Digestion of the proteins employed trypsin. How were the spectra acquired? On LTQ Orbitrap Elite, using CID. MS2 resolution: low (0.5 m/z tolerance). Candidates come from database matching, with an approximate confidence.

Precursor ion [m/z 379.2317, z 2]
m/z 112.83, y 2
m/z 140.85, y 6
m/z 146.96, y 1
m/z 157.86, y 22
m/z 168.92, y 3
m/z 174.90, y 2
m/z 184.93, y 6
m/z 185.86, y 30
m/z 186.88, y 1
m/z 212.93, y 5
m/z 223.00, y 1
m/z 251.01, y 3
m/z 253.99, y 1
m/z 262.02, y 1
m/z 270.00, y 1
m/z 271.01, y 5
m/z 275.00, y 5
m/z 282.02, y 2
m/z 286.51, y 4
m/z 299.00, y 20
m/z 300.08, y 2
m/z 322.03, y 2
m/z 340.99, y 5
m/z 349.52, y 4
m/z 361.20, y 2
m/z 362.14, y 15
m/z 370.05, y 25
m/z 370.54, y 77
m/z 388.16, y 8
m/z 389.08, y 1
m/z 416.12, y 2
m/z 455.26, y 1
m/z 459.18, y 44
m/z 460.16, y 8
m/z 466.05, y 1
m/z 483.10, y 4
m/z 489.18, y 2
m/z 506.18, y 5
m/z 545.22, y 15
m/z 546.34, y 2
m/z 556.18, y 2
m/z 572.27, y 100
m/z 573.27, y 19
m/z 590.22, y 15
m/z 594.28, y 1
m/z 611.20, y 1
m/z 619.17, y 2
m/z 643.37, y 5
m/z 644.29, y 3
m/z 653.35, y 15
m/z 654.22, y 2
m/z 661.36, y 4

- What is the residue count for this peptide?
  8 amino acid residues.

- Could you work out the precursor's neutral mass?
  756.449 Da. Working: subtract the proton mass 1.00728 from the m/z, then multiply by 2.

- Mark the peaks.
  275.00 y3+, 388.16 y4+, 459.18 y5+, 572.27 y6+, 643.37 y7+, 185.86 b2+, 299.00 b3+, 483.10 b5+, 168.92 b2-NH3+, 282.02 b3-NH3+, 157.86 a2+, 271.01 a3+, 370.54 parent-H2O++, 389.08 y4+ iso1, 460.16 y5+ iso1, 573.27 y6+ iso1, 644.29 y7+ iso1

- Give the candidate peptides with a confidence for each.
  NALALGAK
Assignment confidence: 99%

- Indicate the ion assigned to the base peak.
  m/z 572.27 is due to y6+, that is, the last 6 residues (LALGAK), charge 1+.

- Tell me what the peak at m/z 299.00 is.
  Ion b3+ is the peak at m/z 299.00: the first 3 residues (NAL), charge 1+.

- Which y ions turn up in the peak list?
  y3, y4, y5, y6 and y7.